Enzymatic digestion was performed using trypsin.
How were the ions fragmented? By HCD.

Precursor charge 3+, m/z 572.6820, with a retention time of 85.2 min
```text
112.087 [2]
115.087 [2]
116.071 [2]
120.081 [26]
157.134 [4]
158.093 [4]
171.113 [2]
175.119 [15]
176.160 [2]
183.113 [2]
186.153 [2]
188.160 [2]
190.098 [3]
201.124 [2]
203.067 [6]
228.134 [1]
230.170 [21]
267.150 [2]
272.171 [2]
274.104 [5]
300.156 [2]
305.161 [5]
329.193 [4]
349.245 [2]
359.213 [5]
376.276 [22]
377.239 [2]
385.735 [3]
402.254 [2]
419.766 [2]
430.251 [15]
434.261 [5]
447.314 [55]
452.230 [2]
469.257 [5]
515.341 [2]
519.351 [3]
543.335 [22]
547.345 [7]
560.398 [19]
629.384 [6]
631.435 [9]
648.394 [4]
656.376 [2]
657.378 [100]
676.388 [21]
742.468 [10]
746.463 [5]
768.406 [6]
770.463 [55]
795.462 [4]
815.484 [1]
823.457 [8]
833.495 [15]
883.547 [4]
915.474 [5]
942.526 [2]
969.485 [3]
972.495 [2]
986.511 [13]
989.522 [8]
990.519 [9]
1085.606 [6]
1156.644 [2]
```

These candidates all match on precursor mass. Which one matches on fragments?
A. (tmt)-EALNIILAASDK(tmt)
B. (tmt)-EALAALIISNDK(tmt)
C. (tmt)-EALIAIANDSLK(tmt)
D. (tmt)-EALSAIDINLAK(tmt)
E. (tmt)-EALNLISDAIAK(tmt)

Choice E ((tmt)-EALNLISDAIAK(tmt)). Matched b and y ions stand at 8 for A, 4 for B, 4 for C, 7 for D and 14 for E.

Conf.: 0.99
Identified fragments: 376.276 [y1], 447.314 [y2], 560.398 [y3], 631.435 [y4], 746.463 [y5], 833.495 [y6], 359.213 [b1], 430.251 [b2], 543.335 [b3], 657.378 [b4], 770.463 [b5], 883.547 [b6], 1085.606 [b8], 1156.644 [b9], 815.484 [y6-H2O], 402.254 [a2], 515.341 [a3], 629.384 [a4], 742.468 [a5], 183.113 [int IS-H2O], 201.124 [int IS], 203.067 [int SD], 228.134 [int LN], 274.104 [int SDA], 300.156 [int DAI], 230.170 [whole tag]